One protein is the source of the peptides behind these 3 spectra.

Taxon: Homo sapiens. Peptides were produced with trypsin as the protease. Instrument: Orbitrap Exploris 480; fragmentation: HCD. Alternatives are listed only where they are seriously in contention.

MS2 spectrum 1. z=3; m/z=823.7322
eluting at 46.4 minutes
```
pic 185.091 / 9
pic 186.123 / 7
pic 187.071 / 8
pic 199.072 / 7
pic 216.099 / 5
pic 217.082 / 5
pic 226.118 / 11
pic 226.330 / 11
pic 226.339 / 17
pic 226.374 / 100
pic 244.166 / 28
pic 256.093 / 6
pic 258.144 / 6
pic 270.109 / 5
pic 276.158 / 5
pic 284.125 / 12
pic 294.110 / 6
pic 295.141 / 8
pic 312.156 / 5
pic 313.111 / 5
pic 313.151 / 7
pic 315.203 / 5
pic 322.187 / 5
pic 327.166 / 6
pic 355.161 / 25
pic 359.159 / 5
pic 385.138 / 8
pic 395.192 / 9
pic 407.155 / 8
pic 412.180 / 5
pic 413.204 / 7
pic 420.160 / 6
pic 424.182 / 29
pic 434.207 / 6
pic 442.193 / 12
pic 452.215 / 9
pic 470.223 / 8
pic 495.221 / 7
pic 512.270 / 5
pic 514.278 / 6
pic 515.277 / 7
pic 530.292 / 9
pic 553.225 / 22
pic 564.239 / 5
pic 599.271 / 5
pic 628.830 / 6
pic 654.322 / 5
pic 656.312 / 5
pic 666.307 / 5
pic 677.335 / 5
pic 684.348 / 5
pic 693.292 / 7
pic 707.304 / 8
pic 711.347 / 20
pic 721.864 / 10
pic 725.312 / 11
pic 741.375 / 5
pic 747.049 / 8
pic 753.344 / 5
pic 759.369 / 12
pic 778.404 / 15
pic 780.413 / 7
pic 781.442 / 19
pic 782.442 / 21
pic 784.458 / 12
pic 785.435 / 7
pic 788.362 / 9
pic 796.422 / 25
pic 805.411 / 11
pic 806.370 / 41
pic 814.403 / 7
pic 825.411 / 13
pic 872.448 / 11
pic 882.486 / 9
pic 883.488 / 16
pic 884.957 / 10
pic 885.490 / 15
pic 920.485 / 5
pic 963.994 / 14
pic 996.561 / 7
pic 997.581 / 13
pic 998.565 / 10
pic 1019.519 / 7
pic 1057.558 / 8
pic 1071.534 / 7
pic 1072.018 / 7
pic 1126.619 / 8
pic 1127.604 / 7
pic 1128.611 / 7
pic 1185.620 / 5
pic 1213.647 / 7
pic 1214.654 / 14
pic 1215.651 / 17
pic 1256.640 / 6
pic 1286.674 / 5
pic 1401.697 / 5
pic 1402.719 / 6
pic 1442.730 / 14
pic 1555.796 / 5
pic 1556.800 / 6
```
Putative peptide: DDPSQSANVLGEAQK(cam)LNDSQAPK
Probability correct: 90%
Marked peaks:
y2 244.166
y14++ 778.404
y18++ 963.994
y13 1442.730
y7 759.369
y8 872.448
y16++ 884.957
y13++ 721.864
y5 530.292
y9 1057.558
y21+++ 747.049
y19-NH3++ 1019.519
y20++ 1071.534
y11++ 628.830
y11 1256.640
y14 isotope 1556.800
y14 1555.796
y12-H2O++ 684.348
y17++ 920.485
y10 1185.620
y3 315.203

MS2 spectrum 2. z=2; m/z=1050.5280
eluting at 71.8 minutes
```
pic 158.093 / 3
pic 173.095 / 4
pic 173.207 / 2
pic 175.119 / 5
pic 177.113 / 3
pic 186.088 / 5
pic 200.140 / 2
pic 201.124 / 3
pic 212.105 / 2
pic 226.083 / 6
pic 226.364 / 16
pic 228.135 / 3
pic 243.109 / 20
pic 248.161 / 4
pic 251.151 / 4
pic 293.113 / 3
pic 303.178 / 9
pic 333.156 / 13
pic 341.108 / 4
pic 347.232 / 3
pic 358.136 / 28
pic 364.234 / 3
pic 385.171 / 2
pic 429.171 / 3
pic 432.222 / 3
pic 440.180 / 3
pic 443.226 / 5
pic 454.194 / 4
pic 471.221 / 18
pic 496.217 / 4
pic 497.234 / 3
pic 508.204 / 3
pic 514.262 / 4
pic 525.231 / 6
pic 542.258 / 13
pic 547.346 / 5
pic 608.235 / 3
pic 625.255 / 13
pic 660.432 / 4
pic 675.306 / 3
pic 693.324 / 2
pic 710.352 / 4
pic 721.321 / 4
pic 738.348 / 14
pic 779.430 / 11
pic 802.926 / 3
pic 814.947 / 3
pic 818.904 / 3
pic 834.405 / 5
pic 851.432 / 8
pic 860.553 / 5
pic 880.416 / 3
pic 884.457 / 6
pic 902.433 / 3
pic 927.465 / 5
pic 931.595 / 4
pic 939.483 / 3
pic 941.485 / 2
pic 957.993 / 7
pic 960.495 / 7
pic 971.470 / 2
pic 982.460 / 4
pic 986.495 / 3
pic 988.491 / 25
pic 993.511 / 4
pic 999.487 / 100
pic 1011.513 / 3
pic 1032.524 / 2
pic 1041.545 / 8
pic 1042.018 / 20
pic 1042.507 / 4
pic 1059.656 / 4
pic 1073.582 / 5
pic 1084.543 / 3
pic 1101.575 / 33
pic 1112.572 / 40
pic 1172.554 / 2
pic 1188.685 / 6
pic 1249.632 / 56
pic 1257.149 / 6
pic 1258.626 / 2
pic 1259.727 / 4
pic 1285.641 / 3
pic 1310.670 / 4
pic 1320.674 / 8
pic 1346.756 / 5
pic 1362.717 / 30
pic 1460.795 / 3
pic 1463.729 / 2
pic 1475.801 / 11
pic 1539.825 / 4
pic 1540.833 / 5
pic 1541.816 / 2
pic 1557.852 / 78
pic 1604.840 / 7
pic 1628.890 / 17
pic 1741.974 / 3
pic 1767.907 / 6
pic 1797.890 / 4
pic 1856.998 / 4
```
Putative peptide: NAFYEILHLPNLNEEQR
Probability correct: 99%
Marked peaks:
y8 999.487
y10 1249.632
y9 1112.572
b9 1101.575
y11 1362.717
b8 988.491
prec-NH3++ 1042.018
internal NLNE 471.221
b6 738.348
b3 333.156
y12 1475.801
y2 303.178
b7 851.432
y13 1604.840
y15++ 957.993
a8 960.495
y14 1767.907
y14++ 884.457
y1 175.119
a9 1073.582
b2 186.088
b7-NH3 834.405
b4 496.217
internal LH 251.151
a6 710.352
y16++ 993.511
b6-NH3 721.321
y8-NH3 982.460
b15 1797.890
a2 158.093
y5 675.306
b5-NH3 608.235
internal ILH 364.234
internal FYE 440.180
b9-NH3 1084.543
y3 432.222
y13++ 802.926
y7 902.433
internal YE 293.113
internal NL 228.135
internal NL-CO 200.140
internal PN 212.105
b8-NH3 971.470

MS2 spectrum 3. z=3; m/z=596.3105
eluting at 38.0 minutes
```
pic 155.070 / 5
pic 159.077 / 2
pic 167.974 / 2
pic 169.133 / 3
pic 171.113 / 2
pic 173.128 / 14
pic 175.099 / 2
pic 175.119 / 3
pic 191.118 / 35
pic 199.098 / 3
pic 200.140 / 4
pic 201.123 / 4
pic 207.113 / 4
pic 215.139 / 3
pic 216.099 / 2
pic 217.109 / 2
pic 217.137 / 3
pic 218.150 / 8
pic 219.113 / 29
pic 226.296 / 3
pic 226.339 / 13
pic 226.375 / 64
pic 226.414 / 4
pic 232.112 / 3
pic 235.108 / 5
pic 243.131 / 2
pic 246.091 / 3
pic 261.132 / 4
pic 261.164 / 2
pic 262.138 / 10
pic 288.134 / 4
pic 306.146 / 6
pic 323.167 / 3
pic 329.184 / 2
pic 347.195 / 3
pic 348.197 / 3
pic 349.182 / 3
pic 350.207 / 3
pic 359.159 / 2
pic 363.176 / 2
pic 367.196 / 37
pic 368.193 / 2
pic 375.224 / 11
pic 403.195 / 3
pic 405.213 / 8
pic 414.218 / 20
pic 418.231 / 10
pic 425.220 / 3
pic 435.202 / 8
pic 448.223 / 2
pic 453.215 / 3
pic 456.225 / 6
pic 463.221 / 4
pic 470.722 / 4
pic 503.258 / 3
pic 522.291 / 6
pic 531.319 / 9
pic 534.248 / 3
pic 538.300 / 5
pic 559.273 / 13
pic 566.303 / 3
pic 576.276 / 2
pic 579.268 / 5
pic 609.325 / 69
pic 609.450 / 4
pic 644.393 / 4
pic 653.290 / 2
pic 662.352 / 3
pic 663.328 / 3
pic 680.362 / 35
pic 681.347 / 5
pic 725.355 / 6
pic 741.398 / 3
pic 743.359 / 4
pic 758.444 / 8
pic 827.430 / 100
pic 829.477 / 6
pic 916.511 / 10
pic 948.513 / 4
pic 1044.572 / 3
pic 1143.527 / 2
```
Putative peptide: SLKDDPSQSANLLAEAK
Probability correct: 99%
Marked peaks:
a2 173.128
b5 559.273
y4 418.231
y9 916.511
y5 531.319
y7 758.444
y2 218.150
y8 829.477
b7-H2O 725.355
b9-H2O++ 470.722
y6 644.393
y2-H2O 200.140
b2 201.123
b7 743.359
y3 347.195
y11++ 566.303
y10 1044.572
b7-H2O++ 363.176
y3-H2O 329.184
b11 1143.527

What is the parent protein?
Immunoglobulin G-binding protein A (spa, P38507, Staphylococcus aureus).

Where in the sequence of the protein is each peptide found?
DDPSQSANVLGEAQKLNDSQAPK (70-92), SLKDDPSQSANLLAEAK (186-202), NAFYEILHLPNLNEEQR (222-238).

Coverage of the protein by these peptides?
The protein has 508 residues and they cover 57 of them (11%).